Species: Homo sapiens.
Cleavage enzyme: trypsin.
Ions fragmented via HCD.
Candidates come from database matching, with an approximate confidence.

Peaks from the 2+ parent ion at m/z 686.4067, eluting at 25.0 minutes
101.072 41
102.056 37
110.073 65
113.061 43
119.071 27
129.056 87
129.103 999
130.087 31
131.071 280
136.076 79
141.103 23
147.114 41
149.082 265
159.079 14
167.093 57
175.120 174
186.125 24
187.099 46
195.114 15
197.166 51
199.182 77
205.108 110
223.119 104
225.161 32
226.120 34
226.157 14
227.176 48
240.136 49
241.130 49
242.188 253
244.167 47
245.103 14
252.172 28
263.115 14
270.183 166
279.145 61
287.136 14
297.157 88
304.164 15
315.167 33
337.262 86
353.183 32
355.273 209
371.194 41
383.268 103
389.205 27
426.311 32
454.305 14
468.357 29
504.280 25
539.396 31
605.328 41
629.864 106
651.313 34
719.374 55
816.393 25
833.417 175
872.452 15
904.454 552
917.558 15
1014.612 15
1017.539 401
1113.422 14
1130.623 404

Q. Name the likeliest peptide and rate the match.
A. {"LKLIANNTTVER": "99%"}

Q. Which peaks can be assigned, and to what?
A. {"Imm-E": 102.056, "y1": 175.120, "int LI-CO": 199.182, "b2-NH3": 225.161, "int LI": 227.176, "b2": 242.188, "y2-NH3": 287.136, "y2": 304.164, "b3-H2O": 337.262, "b3": 355.273, "int KLIA": 426.311, "b4": 468.357, "y4": 504.280, "b5": 539.396, "y5": 605.328, "y11^2+": 629.864, "y6": 719.374, "y7-NH3": 816.393, "y7": 833.417, "y8": 904.454, "y9": 1017.539, "y10": 1130.623}